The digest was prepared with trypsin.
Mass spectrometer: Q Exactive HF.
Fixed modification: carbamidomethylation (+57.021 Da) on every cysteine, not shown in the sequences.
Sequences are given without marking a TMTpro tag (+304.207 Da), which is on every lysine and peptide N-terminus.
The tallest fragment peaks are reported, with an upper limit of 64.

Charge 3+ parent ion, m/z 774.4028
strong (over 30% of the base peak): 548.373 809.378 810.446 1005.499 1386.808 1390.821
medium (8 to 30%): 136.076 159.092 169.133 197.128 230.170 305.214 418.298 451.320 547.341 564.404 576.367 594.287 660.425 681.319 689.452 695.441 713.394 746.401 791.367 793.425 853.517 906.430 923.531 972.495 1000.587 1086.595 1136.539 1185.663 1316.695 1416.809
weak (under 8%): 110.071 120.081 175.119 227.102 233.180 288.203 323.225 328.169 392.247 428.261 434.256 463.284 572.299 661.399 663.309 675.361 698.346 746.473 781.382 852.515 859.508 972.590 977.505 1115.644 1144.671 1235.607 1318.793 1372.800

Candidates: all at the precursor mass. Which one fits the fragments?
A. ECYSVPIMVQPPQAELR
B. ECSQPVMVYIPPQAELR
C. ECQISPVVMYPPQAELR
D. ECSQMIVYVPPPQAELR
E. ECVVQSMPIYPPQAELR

B; ECSQPVMVYIPPQAELR. Counting the matched b and y ions gives 6 for A, 16 for B, 6 for C, 8 for D and 8 for E.

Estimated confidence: 99%
Interpreted peaks: 136.076 -> imm. Y, 169.133 -> internal-PV-CO, 175.119 -> y1, 197.128 -> internal-PV, 288.203 -> y2, 305.214 -> whole tag, 328.169 -> internal-PVM, 434.256 -> b1, 594.287 -> b2, 663.309 -> b3-H2O, 681.319 -> b3, 713.394 -> y6, 781.382 -> a4, 791.367 -> b4-H2O, 793.425 -> y7-NH3, 809.378 -> b4, 810.446 -> y7, 906.430 -> b5, 923.531 -> y8, 977.505 -> a6, 1005.499 -> b6, 1086.595 -> y9, 1136.539 -> b7, 1185.663 -> y10, 1235.607 -> b8, 1316.695 -> y11